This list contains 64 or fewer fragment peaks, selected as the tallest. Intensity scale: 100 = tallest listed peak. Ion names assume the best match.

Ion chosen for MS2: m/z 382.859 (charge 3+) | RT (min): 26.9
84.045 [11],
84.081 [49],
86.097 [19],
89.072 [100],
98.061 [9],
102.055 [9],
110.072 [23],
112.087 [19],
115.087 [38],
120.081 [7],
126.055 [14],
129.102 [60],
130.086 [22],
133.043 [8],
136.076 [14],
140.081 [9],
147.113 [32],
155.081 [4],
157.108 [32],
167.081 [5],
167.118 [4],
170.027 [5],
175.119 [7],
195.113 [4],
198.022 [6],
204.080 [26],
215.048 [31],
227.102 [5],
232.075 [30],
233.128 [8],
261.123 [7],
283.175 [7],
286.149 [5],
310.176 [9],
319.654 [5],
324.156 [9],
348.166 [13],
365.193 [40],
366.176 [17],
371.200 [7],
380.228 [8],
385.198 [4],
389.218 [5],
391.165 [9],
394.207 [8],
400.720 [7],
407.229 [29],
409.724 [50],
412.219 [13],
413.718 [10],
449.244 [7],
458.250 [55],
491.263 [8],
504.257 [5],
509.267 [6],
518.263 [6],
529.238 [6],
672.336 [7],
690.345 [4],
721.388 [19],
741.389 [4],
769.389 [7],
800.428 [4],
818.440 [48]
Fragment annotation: y1 +K = 147.113, y2 +Y = 310.176, y3 +P = 407.229, y6 +GKE = 721.388, y7 +P = 818.440, y7^2 = 409.724, y8^2 +P = 458.250, b2 +AC(+57.02) = 232.075, y1-H2O = 129.102, y1-NH3 = 130.086, y3-H2O = 389.218, y4-H2O = 518.263, y7-H2O = 800.428, y7-H2O^2 = 400.720, y8-H2O^2 = 449.244, a2 = 204.080, internal PGK = 283.175, internal PPGK = 380.228, internal PGKE = 412.219, internal PGKEPY = 672.336, immonium E-H2O = 84.045, immonium K-NH3 = 84.081, immonium E = 102.055, immonium C(cam) = 133.043, immonium Y = 136.076
Possible peptides:
1. AC(+57.02)PPGKEPYK [99%]
Formula: C51H79N13O15S
Cleavages seen: 6 of 9
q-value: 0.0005
Taxon: Mus musculus
Measured neutral mass: 1145.555 Da
Order not fixed by the main ion series: A1-C2, G5-E7

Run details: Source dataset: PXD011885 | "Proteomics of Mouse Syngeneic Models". Sample: Mus musculus. The sample: strain: 4T1; tumor type: breast cancer; extract: membrane-enriched fraction. Proteins were cut into peptides with trypsin. Instrument used: Q Exactive. Fragmentation used: HCD.